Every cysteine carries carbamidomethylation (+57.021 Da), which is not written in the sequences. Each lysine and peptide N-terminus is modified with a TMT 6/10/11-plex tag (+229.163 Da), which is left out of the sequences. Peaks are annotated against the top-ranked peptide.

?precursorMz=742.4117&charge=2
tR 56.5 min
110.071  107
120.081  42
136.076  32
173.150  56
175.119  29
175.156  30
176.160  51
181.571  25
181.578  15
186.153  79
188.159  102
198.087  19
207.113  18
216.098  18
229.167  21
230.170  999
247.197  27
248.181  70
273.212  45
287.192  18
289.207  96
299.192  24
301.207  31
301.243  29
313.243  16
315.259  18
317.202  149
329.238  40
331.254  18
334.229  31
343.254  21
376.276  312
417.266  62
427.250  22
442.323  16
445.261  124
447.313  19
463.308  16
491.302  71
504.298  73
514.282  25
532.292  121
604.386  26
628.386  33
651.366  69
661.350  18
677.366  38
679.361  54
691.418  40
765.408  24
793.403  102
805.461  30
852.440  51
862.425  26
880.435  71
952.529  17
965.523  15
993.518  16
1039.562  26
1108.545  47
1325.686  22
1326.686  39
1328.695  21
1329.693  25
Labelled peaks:
| m/z | ion |
|---|---|
| 120.081 | imm F |
| 230.170 | intact tag |
| 289.207 | a1 |
| 317.202 | b1 |
| 376.276 | y1 |
| 417.266 | a2 |
| 427.250 | b2-H2O |
| 445.261 | b2 |
| 491.302 | y2 |
| 504.298 | a3 |
| 514.282 | b3-H2O |
| 532.292 | b3 |
| 604.386 | y3 |
| 651.366 | a4 |
| 661.350 | b4-H2O |
| 679.361 | b4 |
| 691.418 | y4 |
| 765.408 | a5 |
| 793.403 | b5 |
| 805.461 | y5 |
| 852.440 | a6 |
| 862.425 | b6-H2O |
| 880.435 | b6 |
| 952.529 | y6 |
| 965.523 | a7 |
| 993.518 | b7 |
| 1039.562 | y7 |
| 1108.545 | b8 |
Interpretation: SQSFNSIDK
P(correct): 0.99
Modified residues: only the fixed ones | Chemical formula: C59[13C]8H108N14[15N]2O21 | Theoretical neutral mass: 1482.8084 Da | Matched intensity: 69% | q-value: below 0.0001 | Source protein: Neuron navigator 3 (Nav3, Q80TN7) | Taxon: Mus musculus | Observed mass: 1482.809 Da

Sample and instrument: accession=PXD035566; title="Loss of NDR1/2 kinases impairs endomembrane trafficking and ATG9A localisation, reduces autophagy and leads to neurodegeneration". The sample analysed here came from Mus musculus. Experimental condition: strain: C57BL/6J background; material: hippocampus; time: postnatal day 20; extract: total proteome (phospho-enrichment flow-through), high-pH reversed-phase fraction; tmt mix: 5 control and 5 Ndr1/2 double knockout hippocampi; fraction: high-pH fraction 4. The sample was digested using trypsin. Acquisition details: instrument Orbitrap Eclipse, fragmentation HCD.